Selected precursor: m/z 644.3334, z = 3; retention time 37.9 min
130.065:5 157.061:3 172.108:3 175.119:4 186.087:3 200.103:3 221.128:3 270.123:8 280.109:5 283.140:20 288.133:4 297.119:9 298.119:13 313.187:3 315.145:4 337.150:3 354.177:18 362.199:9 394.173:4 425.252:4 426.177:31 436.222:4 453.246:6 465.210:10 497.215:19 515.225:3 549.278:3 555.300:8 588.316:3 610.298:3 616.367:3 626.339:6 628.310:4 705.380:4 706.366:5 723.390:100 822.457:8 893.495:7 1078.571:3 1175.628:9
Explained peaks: 175.119 y1; 555.300 y5; 626.339 y6; 723.390 y7; 362.199 y7^2; 822.457 y8; 893.495 y9; 1078.571 y11; 1175.628 y12; 588.316 y12^2; 515.225 b4; 628.310 b5; 705.380 y7-H2O; 706.366 y7-NH3; 298.119 b2-H2O; 426.177 b3-H2O; 497.215 b4-H2O; 610.298 b5-H2O; 288.133 a2; 172.108 int QA-CO; 186.087 int GQ; 200.103 int QA; 283.140 int QPG; 313.187 int QAL; 315.145 int WQ; 354.177 int PGQA; 453.246 int PGQAV; 549.278 int PAGSHV
Leading candidate: EWQALQPGQAVPAGSHVR (firm, 99%)
Theoretical neutral mass: 1929.9809 Da
Precursor mass error: -1.3 ppm
Share of listed intensity explained: 83%
Neutral mass: 1929.978 Da

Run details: Biological source: Homo sapiens. The data were collected using HCD fragmentation.